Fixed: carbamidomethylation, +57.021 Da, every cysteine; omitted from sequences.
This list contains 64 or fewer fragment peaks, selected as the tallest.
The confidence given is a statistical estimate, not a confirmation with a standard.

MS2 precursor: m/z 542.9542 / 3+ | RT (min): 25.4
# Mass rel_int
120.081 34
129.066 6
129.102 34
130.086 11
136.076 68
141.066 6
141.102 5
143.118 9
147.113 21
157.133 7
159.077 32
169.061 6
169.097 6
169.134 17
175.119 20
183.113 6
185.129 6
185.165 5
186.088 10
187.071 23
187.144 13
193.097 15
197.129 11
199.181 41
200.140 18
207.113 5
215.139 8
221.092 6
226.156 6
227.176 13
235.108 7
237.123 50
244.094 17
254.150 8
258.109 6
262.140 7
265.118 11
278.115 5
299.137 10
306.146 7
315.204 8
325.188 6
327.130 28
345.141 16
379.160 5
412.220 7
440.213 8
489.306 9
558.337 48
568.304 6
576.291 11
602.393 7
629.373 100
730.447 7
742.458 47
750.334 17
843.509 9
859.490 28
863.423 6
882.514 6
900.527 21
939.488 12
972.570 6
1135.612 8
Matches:
1) TYNLPVGGHVVVEDK | very likely, 90%
Backbone bonds with an ion: 6 of 14 | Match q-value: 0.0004
Fragment assignments: y1 at 147.11; y2 at 262.14; y9 at 939.49; y11 at 1135.61; y11^2 at 568.30; b2 at 265.12; b3 at 379.16; y1-H2O at 129.10; y1-NH3 at 130.09; a2 at 237.12; immonium Y at 136.08

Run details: The peptides result from digestion with trypsin. Mass spectrometer: Q Exactive HF. Fragmentation method: HCD.